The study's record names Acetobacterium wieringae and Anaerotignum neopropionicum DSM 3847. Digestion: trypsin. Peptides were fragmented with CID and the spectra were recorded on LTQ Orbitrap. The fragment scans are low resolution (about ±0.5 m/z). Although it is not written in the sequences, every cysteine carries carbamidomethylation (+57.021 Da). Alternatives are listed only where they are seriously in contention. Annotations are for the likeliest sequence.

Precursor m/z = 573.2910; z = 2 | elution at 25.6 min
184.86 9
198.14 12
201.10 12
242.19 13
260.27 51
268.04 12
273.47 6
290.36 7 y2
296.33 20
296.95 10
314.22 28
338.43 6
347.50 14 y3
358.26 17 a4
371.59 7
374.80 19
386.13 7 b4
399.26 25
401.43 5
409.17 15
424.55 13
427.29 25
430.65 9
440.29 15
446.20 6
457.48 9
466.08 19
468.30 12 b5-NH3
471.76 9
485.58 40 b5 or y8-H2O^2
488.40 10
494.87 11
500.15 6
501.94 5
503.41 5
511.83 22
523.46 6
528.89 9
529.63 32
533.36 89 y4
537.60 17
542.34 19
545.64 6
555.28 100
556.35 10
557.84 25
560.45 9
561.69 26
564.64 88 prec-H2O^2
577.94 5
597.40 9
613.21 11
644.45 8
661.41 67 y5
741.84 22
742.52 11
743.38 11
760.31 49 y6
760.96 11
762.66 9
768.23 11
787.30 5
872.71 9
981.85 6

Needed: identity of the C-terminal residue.
Arginine [R].

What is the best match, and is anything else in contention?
{"GTNLVQWGDR": "secure"}

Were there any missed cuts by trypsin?
No missed cleavages.

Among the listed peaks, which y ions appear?
y2, y3, y4, y5 and y6.